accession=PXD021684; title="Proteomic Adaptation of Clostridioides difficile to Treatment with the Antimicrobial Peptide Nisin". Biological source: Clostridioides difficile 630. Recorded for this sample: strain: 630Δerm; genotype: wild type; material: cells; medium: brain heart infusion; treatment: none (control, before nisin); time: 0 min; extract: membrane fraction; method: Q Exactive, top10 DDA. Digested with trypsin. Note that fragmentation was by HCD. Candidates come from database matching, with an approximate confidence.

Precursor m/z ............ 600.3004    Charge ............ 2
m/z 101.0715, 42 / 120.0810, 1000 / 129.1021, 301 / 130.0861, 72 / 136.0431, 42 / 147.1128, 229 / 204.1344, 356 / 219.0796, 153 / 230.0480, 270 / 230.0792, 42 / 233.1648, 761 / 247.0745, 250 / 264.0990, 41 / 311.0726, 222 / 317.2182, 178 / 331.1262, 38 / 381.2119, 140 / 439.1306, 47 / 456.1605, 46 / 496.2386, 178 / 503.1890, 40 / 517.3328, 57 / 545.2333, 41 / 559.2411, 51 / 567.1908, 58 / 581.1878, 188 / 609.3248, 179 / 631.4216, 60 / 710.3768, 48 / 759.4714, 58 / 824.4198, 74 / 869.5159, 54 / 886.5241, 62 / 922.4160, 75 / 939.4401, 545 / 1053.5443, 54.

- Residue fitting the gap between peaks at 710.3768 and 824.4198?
  The residue matching the gap of 114.0430 is asparagine (N), residue mass 114.0429.

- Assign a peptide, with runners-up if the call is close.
  1) FIDNTIDYAK, 0.99

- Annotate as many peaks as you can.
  {"immonium F": 120.08, "y1-18": 129.10, "y1-17": 130.09, "y1": 147.11, "int(DN)": 230.08, "a2": 233.16, "int(DNT)": 331.13, "y3": 381.21, "y4": 496.24, "y5": 609.32, "y6": 710.38, "y7": 824.42, "y8-17": 922.42, "y8": 939.44}

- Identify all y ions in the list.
  y1, y3, y4, y5, y6, y7 and y8.